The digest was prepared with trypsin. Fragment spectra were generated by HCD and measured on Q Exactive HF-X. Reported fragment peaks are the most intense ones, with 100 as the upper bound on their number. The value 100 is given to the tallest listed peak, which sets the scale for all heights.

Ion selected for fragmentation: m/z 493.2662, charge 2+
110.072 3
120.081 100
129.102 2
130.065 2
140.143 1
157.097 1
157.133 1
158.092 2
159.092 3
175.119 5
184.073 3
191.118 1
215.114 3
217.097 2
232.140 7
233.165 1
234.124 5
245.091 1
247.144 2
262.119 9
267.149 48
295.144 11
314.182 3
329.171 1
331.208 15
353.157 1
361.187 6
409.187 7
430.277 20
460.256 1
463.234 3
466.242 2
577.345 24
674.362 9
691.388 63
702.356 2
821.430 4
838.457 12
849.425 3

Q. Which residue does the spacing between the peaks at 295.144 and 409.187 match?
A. The interval measures 114.043 and matches asparagine (N), residue mass 114.043.

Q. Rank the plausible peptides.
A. FFNFVVGR
Reliability: firm
Competing matches: n/a

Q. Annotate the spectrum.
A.
y_1: 175.119
y_2: 232.140
y_3: 331.208
y_4: 430.277
y_5: 577.345
y_6: 691.388
y_7: 838.457
b_2: 295.144
b_3: 409.187
y_1-NH3: 158.092
y_2-NH3: 215.114
y_3-NH3: 314.182
y_6-NH3: 674.362
y_7-NH3: 821.430
a_2: 267.149
internal VG-CO: 129.102
internal VG: 157.097
internal FN-CO: 234.124
internal FV: 247.144
internal FN: 262.119
internal NFV: 361.187
internal NFVV: 460.256
immonium F: 120.081